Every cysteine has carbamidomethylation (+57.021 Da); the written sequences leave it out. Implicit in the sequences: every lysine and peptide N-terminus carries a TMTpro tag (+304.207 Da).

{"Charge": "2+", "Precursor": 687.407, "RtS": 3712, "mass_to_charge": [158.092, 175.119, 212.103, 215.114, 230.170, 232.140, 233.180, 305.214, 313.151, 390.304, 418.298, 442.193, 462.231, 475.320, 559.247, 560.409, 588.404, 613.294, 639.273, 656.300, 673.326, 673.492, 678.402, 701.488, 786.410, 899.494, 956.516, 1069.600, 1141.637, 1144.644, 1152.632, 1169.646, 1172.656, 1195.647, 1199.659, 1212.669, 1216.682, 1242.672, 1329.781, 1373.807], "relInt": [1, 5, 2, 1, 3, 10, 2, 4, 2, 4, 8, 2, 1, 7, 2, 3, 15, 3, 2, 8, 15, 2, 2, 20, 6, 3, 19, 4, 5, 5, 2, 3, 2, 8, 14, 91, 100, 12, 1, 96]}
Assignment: LGIIPNTEGR (firm)
Molecular formula: C54[13C]7H105N15[15N]2O18; Intensity explained: 48%; Cleavages seen: 7 of 9; From protein: NADPH:adrenodoxin oxidoreductase, mitochondrial (Fdxr, P56522); Precursor neutral mass: 1372.799 Da
Fragment annotation: y1-NH3 = 158.092; y1 = 175.119; y2-NH3 = 215.114; y2 = 232.140; intact tag = 305.214; int. PNT = 313.151; a1 = 390.304; b1 = 418.298; int. PNTE = 442.193; y4 = 462.231; b2 = 475.320; y5-NH3 = 559.247; a3 = 560.409; b3 = 588.404; y6-NH3 = 656.300; y6 = 673.326; a4 = 673.492; prec-H2O++ = 678.402; b4 = 701.488; y7 = 786.410; y8 = 899.494; y9 = 956.516; prec = 1373.807

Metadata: This sample is of Rattus norvegicus origin. The digest was prepared with trypsin. Spectrometer: Q Exactive HF.